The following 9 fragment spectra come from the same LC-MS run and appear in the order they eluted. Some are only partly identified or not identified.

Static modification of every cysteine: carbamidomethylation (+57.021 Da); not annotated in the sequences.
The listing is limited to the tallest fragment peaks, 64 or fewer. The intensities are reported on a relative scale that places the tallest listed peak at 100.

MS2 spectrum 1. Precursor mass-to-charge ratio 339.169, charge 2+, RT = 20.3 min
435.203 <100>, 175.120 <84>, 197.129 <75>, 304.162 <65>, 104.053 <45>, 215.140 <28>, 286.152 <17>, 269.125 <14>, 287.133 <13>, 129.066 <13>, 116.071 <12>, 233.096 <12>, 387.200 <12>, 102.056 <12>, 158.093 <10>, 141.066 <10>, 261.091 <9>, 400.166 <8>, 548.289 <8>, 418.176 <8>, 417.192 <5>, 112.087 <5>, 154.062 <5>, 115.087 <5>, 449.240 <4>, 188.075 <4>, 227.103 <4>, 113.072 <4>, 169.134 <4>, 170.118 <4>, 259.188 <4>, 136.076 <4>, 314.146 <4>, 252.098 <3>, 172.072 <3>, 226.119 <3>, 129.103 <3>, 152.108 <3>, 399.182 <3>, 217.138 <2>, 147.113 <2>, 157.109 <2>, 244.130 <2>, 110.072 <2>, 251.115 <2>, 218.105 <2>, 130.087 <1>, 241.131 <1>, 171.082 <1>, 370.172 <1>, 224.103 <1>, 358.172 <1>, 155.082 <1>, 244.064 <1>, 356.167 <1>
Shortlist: no reliable match

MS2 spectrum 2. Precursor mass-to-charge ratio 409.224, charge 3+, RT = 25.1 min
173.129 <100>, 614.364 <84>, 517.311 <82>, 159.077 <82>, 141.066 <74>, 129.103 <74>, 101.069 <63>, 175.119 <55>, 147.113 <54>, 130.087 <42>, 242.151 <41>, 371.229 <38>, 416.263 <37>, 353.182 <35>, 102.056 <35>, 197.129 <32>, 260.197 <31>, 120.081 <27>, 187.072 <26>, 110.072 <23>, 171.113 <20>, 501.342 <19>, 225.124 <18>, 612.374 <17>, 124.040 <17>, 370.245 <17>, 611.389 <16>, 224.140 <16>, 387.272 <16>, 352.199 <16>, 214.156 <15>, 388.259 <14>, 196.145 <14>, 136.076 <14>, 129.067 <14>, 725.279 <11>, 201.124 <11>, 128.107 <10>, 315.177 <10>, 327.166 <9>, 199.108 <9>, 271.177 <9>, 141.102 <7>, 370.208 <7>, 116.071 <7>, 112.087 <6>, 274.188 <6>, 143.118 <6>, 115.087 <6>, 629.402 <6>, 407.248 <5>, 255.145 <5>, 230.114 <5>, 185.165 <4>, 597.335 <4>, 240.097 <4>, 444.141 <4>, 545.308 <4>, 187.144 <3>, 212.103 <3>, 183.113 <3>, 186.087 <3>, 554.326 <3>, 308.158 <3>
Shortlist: no confident match

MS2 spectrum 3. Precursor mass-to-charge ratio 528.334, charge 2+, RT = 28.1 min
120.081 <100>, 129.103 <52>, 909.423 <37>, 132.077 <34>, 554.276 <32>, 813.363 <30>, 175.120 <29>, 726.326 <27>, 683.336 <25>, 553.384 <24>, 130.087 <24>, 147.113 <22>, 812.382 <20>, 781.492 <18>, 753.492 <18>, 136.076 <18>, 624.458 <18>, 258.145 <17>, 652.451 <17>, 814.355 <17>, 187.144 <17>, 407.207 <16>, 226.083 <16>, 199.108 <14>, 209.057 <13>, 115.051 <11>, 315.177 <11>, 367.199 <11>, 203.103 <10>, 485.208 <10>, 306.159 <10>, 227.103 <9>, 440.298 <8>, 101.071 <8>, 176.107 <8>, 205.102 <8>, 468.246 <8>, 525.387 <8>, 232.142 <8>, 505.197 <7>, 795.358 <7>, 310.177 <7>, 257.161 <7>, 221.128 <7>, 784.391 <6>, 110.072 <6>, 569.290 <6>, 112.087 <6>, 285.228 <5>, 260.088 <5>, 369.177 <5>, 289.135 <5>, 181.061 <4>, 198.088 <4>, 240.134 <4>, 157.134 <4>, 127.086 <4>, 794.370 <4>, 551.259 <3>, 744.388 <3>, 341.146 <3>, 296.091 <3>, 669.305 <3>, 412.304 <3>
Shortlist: {"RVALLVEQK": "90%"}
Elemental formula: C47H86N14O13
Order not fixed by the main ion series: R1-L4
Annotation: 147.11 -> y1, 440.30 -> b4, 553.38 -> b5, 652.45 -> b6, 781.49 -> b7, 129.10 -> y1-H2O, 130.09 -> y1-NH3, 257.16 -> y2-H2O, 258.15 -> y2-NH3, 412.30 -> a4, 525.39 -> a5, 624.46 -> a6, 101.07 -> imm(Q), 112.09 -> imm(R-NH3)
Probable second peptide in the scan: NQSGDFTMR/2 at m/z 528.23, with 175.12 -> y1, 306.16 -> y2, 407.21 -> y3, 554.28 -> y4, 669.31 -> y5, 726.33 -> y6

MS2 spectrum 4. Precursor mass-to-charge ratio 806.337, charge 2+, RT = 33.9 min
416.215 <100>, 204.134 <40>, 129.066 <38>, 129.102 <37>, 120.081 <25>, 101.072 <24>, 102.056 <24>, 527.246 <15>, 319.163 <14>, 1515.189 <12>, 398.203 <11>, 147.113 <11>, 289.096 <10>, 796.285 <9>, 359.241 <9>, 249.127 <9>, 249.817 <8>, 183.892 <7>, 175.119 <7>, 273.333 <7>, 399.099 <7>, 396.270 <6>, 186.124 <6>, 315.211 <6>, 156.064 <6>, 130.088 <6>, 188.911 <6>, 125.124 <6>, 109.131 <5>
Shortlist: no confident match

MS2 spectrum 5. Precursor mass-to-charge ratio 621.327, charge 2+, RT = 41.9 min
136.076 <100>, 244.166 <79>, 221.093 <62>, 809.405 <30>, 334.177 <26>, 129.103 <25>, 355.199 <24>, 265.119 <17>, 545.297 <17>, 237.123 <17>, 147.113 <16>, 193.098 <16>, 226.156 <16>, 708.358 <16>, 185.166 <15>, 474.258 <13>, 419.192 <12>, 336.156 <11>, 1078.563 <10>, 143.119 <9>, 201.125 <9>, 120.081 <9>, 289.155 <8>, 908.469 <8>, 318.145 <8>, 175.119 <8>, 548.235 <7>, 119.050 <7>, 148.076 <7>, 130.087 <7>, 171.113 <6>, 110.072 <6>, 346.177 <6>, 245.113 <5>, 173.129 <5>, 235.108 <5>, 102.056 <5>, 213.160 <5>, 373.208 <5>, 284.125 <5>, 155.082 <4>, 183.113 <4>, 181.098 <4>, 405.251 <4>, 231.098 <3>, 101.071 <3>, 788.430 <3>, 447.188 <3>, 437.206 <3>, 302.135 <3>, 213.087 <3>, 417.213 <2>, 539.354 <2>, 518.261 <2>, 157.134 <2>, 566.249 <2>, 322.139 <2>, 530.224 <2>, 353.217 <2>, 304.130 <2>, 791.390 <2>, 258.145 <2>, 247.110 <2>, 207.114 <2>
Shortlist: no confident match

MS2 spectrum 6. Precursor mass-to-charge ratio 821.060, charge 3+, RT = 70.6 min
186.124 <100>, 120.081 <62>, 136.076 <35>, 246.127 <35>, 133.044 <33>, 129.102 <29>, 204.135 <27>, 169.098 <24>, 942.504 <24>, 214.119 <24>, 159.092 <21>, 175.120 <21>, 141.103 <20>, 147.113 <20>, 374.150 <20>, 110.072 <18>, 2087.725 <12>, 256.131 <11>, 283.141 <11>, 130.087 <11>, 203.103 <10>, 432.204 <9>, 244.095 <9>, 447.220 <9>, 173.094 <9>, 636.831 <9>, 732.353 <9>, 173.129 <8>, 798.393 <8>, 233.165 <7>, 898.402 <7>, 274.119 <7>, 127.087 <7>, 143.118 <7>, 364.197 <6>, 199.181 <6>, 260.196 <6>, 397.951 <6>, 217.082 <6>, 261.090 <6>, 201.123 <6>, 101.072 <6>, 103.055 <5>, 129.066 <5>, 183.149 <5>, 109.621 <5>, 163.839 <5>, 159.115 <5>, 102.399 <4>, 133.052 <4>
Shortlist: {"NVCIFQDVENHYPLWVNEGK": "90%"}
Elemental formula: C111H161N29O33S
Protein match: ribose-phosphate diphosphokinase (HMPREF9195_00890, A0AA87NSQ1)
Residues: 109-128
Order not fixed by the main ion series: N1-V2, I4-Y12, P13-V16, N17-E18
Annotation: 147.11 -> y1, 204.14 -> y2, 447.22 -> y4, 942.50 -> y8, 214.12 -> b2, 374.15 -> b3, 129.10 -> y1-H2O, 130.09 -> y1-NH3, 186.12 -> a2, 244.10 -> internal-QD, 101.07 -> imm(Q), 110.07 -> imm(H), 120.08 -> imm(F), 133.04 -> imm(C(cam)), 136.08 -> imm(Y), 159.09 -> imm(W)

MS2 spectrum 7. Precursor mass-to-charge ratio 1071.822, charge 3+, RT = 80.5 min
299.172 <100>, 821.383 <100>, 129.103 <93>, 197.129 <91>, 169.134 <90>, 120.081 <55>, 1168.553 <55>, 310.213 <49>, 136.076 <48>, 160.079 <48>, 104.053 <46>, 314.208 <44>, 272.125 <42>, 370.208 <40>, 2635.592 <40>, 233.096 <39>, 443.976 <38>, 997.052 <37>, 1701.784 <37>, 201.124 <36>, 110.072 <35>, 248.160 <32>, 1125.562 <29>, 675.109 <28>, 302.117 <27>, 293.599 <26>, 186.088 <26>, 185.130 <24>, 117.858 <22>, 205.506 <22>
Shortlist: no reliable match

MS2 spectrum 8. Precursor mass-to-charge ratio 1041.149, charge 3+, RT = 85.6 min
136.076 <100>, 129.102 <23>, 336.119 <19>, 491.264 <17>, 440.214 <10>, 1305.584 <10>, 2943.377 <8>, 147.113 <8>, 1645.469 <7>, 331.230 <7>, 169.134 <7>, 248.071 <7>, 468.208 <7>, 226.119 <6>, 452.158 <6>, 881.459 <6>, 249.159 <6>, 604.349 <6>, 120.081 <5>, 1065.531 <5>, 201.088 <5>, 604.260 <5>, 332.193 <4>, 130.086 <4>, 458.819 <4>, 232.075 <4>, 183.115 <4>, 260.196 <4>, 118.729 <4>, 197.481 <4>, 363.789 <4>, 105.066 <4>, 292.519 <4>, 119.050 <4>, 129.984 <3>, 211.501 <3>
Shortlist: {"GDYIDFTYDKGIEDALSCYQYLCALK": "90%"}
Elemental formula: C140H205N31O46S2
Protein match: Peptidase S9 prolyl oligopeptidase catalytic domain-containing protein (HMPREF9195_01366, A0AA87NQJ8)
Residues: 105-130
Order not fixed by the main ion series: G1-Y3, I4-L16, S17-Y21
Annotation: 147.11 -> y1, 260.20 -> y2, 331.23 -> y3, 491.26 -> y4, 604.35 -> y5, 1305.58 -> y10, 336.12 -> b3, 129.10 -> y1-H2O, 130.09 -> y1-NH3, 232.08 -> internal-CA, 248.07 -> internal-SC, 452.16 -> internal-CYQ, 120.08 -> imm(F), 136.08 -> imm(Y)

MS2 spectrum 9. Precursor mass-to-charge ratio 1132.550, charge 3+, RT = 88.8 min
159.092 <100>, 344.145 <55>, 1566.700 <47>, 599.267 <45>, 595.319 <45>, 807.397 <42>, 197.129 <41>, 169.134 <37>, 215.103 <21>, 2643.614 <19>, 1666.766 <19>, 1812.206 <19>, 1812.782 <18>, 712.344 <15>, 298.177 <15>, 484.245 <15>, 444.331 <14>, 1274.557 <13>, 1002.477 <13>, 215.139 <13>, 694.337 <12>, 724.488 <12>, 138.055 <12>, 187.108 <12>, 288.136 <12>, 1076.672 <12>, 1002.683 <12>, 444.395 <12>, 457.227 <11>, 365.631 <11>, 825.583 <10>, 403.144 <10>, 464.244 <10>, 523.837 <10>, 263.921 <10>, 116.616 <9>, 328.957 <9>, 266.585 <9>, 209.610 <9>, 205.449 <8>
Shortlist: {"LTWSDGVPVTADDIIFVYECIGHPDYTGVR": "60%"}
Annotation: 595.32 -> y5, 807.40 -> y7, 1566.70 -> y13, 215.14 -> b2, 197.13 -> b2-H2O, 298.18 -> internal-PVT, 344.15 -> internal-DDI, 403.14 -> internal-TADD, 457.23 -> internal-DDII, 599.27 -> internal-PVTADD, 159.09 -> imm(W)

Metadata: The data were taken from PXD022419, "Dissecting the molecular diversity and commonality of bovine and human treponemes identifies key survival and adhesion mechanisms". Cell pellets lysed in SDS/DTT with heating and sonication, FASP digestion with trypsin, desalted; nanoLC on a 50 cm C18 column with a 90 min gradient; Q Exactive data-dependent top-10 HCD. The sample: material: cell pellet. Proteolytic enzyme: trypsin. The peptides were measured on Q Exactive.